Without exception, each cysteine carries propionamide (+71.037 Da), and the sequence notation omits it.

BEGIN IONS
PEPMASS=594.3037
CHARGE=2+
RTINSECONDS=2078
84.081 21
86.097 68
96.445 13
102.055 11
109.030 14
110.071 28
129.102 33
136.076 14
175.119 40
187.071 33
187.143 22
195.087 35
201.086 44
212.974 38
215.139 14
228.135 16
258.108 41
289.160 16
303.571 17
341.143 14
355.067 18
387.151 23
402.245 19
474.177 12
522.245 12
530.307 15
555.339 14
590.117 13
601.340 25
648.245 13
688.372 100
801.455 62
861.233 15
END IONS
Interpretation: ADAELSAQLNR
Assignment confidence: 99%
PTMs: none; Calculated monoisotopic mass: 1186.5942 Da; Error: -1.2 ppm; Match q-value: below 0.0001; Precursor neutral mass: 1186.593 Da; Order not fixed by the main ion series: A1-D2
Peak identities: 175.12 [y1]; 289.16 [y2]; 402.25 [y3]; 530.31 [y4]; 601.34 [y5]; 688.37 [y6]; 801.46 [y7]; 187.07 [b2]; 258.11 [b3]; 387.15 [b4]; 201.09 [int AE]; 228.14 [int LN]; 86.10 [imm L/I]; 102.06 [imm E]

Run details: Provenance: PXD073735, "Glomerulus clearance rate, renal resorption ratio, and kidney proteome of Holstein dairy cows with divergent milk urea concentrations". Organism of origin: Bos taurus. The sample: strain: German Holstein; material: kidney cortex and medulla; medium: total mixed ration, 15% crude protein. Digestion protease: trypsin. MS/MS acquired on Q Exactive HF.